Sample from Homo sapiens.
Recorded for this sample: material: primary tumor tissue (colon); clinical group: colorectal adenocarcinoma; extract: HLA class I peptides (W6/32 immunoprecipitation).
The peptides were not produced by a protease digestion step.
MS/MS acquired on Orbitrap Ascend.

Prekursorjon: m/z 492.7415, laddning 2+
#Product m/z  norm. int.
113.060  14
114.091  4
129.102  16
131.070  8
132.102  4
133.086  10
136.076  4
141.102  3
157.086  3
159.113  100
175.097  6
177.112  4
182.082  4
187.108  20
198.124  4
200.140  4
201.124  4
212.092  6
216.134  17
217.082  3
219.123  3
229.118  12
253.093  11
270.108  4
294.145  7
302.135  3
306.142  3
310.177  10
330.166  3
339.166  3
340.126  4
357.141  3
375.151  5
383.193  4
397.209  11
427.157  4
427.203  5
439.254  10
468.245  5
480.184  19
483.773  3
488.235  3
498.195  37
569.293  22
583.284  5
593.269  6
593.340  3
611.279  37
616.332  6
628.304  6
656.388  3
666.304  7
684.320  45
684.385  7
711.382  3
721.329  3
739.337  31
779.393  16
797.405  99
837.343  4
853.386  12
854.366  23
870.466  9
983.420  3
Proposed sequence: DHSSALQNI
P(correct): 0.99
PTMs: none | Chemical formula: C40H65N13O16 | Theoretical neutral mass: 983.4672 Da | Mass error: +1.2 ppm | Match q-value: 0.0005 | Protein: Vacuolar protein sorting-associated protein 45 (VPS45, Q9NRW7) | Protein positions: 362-370 | Organism: Homo sapiens | Order taken from the database: D1-H2
Labelled peaks: 114.091 -> y1-H2O | 132.102 -> y1 | 229.118 -> y2-NH3 | 253.093 -> b2 | 306.142 -> b6++ | 340.126 -> b3 | 427.157 -> b4 | 480.184 -> b5-H2O | 498.195 -> b5 | 583.284 -> a6 | 593.269 -> b6-H2O | 611.279 -> b6 | 721.329 -> b7-H2O | 739.337 -> b7 | 853.386 -> b8
Likely interfering peptide: SVIDTASKY/2 at m/z 492.26, with 182.082 -> y1 | 187.108 -> b2 | 310.177 -> y2 | 397.209 -> y3 | 468.245 -> y4 | 569.293 -> y5 | 684.320 -> y6 | 797.405 -> y7